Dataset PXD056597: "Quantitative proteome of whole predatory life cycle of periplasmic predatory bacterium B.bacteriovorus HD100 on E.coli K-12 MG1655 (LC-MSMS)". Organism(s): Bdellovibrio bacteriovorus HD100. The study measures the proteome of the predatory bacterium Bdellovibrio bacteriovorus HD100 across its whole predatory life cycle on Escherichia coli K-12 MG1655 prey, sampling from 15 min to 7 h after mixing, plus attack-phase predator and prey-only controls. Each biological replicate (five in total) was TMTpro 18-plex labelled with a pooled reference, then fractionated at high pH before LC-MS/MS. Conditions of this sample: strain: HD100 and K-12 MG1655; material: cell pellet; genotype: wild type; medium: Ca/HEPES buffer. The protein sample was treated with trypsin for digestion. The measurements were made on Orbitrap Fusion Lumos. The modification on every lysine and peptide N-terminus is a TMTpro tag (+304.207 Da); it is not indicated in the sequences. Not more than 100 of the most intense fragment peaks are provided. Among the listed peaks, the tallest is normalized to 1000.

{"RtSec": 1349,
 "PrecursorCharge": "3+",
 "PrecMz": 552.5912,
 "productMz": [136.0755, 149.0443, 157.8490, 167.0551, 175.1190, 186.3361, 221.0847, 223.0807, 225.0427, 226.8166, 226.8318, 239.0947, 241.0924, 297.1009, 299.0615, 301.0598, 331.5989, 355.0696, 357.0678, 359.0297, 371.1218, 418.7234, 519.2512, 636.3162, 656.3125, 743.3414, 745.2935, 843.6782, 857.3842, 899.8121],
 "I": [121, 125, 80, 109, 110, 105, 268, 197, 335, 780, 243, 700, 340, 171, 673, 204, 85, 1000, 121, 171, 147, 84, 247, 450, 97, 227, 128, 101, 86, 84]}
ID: SEDYNSHNTER (prob. 0.99)
Mods: only the fixed ones
Molecular formula: C61[13C]7H103N19[15N]2O27
Mass error: +0.6 ppm
Matched intensity: 18%
Cleavages seen: 6 of 10
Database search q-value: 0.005
From protein: UDP-glucose 4-epimerase (capE, Q6MME2)
Precursor neutral mass: 1654.752 Da
Annotation: 136.0755 [imm(Y)] | 175.1190 [y1] | 519.2512 [y4] | 636.3162 [b3] | 656.3125 [y5] | 743.3414 [y6] | 857.3842 [y7]